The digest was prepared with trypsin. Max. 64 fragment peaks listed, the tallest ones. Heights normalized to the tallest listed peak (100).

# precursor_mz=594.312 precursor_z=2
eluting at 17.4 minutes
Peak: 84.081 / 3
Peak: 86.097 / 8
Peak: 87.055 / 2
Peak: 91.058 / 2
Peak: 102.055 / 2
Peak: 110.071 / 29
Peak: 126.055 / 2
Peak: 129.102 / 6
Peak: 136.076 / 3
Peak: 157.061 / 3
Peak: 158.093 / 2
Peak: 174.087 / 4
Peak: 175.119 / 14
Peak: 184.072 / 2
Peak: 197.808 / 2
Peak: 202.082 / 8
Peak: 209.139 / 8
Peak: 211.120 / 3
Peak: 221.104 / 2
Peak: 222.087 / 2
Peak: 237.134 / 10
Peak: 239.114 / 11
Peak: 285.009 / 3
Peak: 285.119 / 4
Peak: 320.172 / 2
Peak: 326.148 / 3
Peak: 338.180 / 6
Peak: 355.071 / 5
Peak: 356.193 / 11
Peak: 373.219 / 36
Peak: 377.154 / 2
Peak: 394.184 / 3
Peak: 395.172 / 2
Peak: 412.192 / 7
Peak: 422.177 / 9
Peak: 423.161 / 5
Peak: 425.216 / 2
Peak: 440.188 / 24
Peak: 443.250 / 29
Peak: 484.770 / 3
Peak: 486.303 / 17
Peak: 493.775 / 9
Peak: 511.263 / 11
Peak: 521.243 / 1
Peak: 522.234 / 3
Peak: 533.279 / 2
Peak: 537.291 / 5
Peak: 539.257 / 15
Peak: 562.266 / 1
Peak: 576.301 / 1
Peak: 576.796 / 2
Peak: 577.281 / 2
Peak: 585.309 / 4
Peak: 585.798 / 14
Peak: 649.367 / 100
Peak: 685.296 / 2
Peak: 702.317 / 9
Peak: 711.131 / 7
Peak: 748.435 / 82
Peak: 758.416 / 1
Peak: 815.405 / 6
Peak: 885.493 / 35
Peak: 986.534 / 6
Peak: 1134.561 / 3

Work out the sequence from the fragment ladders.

For precursor m/z 594.312 and charge 2+: neutral mass 1186.609 Da.

y ladder from the C-terminus, baseline water + proton = 19.018:
y1 175.119: +156.101 = R
y3 373.219: +198.100 = possibly P + T (order not shown)
y4 486.303: +113.084 = L/I
y5 649.367: +163.064 = Y
y6 748.435: +99.068 = V
y7 885.493: +137.058 = H
y8 986.534: +101.041 = T
The gap from the last y ion to the whole peptide (MH+) is 201.08, which corresponds to possibly N + S (order not shown)

b ladder, starting at 1.007 for a proton, read from the N-terminus:
b2 202.082: +201.075 = possibly N + S (order not shown)
b4 440.188: +238.106 = possibly H + T (order not shown)
b5 539.257: +99.069 = V
b6 702.317: +163.060 = Y
b7 815.405: +113.088 = L/I
Interval from the last b ion to the full peptide (MH+ less H2O): 354.20 = a gap of unknown composition

What the steps support is <201.075>THVYL<198.100>R; they leave the rest open. Each L may be isoleucine.

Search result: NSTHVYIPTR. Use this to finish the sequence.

Gap 201.075 -> NS (201.075)
Gap 198.100 -> PT (198.100)
Its calculated mass is 1186.609 Da, and the precursor gives 1186.609.

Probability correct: 99%
Ions assigned: 86.10 imm(L/I), 87.06 a1, 110.07 imm(H), 136.08 imm(Y), 158.09 y1-NH3, 174.09 a2, 175.12 y1, 184.07 b2-H2O, 202.08 b2, 209.14 int HV-CO, 211.12 int TH-CO, 221.10 int TH-H2O, 237.13 int HV, 239.11 int TH, 285.12 b3-H2O, 320.17 int THV-H2O, 326.15 int STH, 338.18 int THV, 356.19 y3-NH3, 373.22 y3, 412.19 a4, 422.18 b4-H2O, 423.16 b4-NH3, 425.22 int STHV, 440.19 b4, 443.25 y7 2+, 484.77 y8-H2O 2+, 486.30 y4, 493.78 y8 2+, 511.26 a5, 521.24 b5-H2O, 522.23 b5-NH3, 537.29 y9 2+, 539.26 b5, 585.31 precursor-H2O 2+, 585.80 precursor-NH3 2+, 649.37 y5, 685.30 b6-NH3, 702.32 b6, 748.44 y6, 815.41 b7, 885.49 y7, 986.53 y8